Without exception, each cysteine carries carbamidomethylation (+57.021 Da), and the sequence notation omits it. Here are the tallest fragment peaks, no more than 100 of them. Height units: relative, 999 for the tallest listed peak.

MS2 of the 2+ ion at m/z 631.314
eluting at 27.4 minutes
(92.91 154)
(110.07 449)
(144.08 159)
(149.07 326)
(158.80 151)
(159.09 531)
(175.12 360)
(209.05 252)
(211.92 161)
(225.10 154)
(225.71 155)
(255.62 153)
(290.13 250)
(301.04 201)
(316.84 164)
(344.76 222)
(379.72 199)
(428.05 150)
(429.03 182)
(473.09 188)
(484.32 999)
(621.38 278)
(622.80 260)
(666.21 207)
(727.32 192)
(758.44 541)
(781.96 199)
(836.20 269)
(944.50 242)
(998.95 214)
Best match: WMADHHPVLR
Match probability: 0.99
Modified residues: none
Theoretical neutral mass: 1260.6186 Da
Explained intensity: 52%
Cleavages seen: 5 of 9
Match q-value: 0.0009
Neutral mass: 1260.613 Da
Order taken from the database: W1-M2, A3-D4, P7-L9
What each peak is: 110.07 imm H | 159.09 imm W | 175.12 y1 | 290.13 a2 | 379.72 y6++ | 484.32 y4 | 621.38 y5 | 622.80 parent-NH3++ | 758.44 y6 | 944.50 y8

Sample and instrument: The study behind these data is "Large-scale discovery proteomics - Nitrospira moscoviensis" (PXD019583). Sample organism: Nitrospira moscoviensis. Experimental condition: run type: fraction series; strain: M-1; genome: NZ_CP011801.1; material: cells; medium: NOB mineral salts medium with nitrite; setting: membrane bioreactor, steady state; extract: soluble protein fraction, high pH reversed-phase fractionated; fraction: high pH fraction 6. Enzymatic digestion was performed using trypsin. The mass spectrometer was Q Exactive.